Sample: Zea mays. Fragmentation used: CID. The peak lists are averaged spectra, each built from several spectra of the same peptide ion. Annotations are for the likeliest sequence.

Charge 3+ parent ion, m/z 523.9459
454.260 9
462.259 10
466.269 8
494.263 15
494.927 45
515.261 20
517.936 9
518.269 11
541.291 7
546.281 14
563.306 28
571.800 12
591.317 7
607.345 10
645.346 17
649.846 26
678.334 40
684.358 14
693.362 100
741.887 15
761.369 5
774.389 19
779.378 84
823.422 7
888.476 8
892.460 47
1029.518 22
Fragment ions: y4 (462.259) | y5 +T (563.306) | y7 +TD (779.378) | y9 +HL (1029.518) | y9++ (515.261) | y10++ +I (571.800) | y12++ +GV (649.846) | y13++ +S (693.362) | y14++ +P (741.887) | y14+++ (494.927) | b6 (541.291) | y5-NH3 (546.281) | y7-H2O (761.369) | y13-H2O++ (684.358) | prec-H2O+++ (517.936) | internal PSGVI (454.260) | internal PSGVIH (591.317) | prec-H2O+++ M+1 (518.269)
Peptide matches: {"SPSGVIHLTDTSVTR": "99%"}
Modified residues: none | Chemical formula: C66H112N20O24 | Intensity explained: 72% | Bonds covered: 8 of 14 | Order not fixed by the main ion series: G4-V5, H7-L8, T9-D10, S12-R15